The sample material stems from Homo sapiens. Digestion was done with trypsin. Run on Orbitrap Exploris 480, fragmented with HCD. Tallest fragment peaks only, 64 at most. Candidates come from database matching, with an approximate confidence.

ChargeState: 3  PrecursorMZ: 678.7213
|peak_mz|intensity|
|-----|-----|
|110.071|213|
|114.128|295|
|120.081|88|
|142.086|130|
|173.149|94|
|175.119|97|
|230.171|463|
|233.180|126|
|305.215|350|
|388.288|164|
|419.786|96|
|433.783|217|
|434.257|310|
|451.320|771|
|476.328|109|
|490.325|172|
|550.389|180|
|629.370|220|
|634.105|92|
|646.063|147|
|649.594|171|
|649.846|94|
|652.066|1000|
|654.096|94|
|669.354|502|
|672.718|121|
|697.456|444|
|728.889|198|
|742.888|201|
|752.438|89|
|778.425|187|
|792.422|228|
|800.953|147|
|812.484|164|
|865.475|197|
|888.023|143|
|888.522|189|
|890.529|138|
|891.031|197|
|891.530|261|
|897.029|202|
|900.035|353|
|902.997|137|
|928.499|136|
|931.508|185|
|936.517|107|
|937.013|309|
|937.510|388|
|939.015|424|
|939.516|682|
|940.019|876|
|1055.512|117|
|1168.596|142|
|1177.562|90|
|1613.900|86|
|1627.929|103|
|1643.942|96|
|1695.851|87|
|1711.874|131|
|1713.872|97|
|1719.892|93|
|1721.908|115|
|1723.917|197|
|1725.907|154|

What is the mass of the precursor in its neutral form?
Neutral mass: 2033.142 Da; formula: (m/z − 1.00728) × 3.

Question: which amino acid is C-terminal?
Lysine, i.e. K.

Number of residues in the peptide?
8 amino acid residues.

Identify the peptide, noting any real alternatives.
#1 (+304.21)-EK(+304.21)LY(+79.97)DFVK(+304.21) (firm, 99%)

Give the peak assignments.
immonium F at 120.081, intact tag at 305.215, b2(2+) at 433.783, b1 at 434.257, y1 at 451.320, b3(2+) at 490.325, y2 at 550.389, precursor-98(3+) at 646.063, b5(2+) at 669.354, precursor-18(3+) at 672.718, y3 at 697.456, b6(2+) at 742.888, b7(2+) at 792.422, y7(2+) at 800.953, y4 at 812.484, y5 at 1055.512, y6 at 1168.596

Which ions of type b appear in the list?
b1, b2, b3, b5, b6 and b7.

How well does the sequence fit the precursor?
Since the calculated m/z is 678.7213, the error works out to 0.0 ppm.